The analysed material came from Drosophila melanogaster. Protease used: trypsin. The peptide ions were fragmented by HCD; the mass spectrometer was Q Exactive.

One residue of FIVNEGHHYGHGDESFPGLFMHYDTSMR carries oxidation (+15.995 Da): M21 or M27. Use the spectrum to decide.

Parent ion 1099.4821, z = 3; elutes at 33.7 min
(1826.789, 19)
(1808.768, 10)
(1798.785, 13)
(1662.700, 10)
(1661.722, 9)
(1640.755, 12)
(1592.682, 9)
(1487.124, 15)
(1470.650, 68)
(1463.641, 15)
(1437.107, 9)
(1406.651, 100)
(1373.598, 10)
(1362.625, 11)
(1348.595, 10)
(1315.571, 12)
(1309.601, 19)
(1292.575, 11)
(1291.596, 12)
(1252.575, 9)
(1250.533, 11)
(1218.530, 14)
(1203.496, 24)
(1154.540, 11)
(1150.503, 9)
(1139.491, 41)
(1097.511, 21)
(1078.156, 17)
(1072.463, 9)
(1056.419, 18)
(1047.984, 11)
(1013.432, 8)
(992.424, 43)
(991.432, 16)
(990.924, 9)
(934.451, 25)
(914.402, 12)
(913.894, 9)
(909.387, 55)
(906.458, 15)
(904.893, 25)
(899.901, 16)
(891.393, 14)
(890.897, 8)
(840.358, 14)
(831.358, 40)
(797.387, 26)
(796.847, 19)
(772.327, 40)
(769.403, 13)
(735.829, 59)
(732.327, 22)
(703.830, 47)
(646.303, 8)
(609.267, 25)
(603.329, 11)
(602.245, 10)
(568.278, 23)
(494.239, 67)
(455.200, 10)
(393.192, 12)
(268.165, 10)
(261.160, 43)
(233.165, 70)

M21, not M27, is consistent with y4+ at 494.239, y6+ at 772.327 and y7+ at 909.387. With the modification at M21, the peptide reads FIVNEGHHYGHGDESFPGLFM(+15.99)HYDTSMR.

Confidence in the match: 99%
Fragment annotation: [(393.19, "y3+"), (494.24, "y4+"), (609.27, "y5+"), (772.33, "y6+"), (909.39, "y7+"), (455.20, "y7++"), (1056.42, "y8+"), (1203.50, "y9+"), (602.25, "y9++"), (1373.60, "y11+"), (1470.65, "y12+"), (735.83, "y12++"), (1250.53, "y21++"), (261.16, "b2+"), (797.39, "b7+"), (934.45, "b8+"), (1097.51, "b9+"), (1154.54, "b10+"), (1291.60, "b11+"), (646.30, "b11++"), (1463.64, "b13+"), (732.33, "b13++"), (1592.68, "b14+"), (796.85, "b14++"), (840.36, "b15++"), (1826.79, "b16+"), (913.89, "b16++"), (990.92, "b18++"), (992.42, "y8-CH4SO+"), (1139.49, "y9-CH4SO+"), (1252.58, "y10-CH4SO+"), (1309.60, "y11-CH4SO+"), (1406.65, "y12-CH4SO+"), (703.83, "y12-CH4SO++"), (1640.76, "y14-CH4SO+"), (1218.53, "y21-CH4SO++"), (1661.72, "b15-H2O+"), (1662.70, "b15-NH3+"), (831.36, "b15-H2O++"), (1808.77, "b16-H2O+"), (904.89, "b16-H2O++"), (1487.12, "b26-H2O++"), (233.17, "a2+"), (769.40, "a7+"), (906.46, "a8+"), (1798.79, "a16+"), (268.17, "internal PGL"), (914.40, "b16++ 13C"), (991.43, "b18++ 13C")]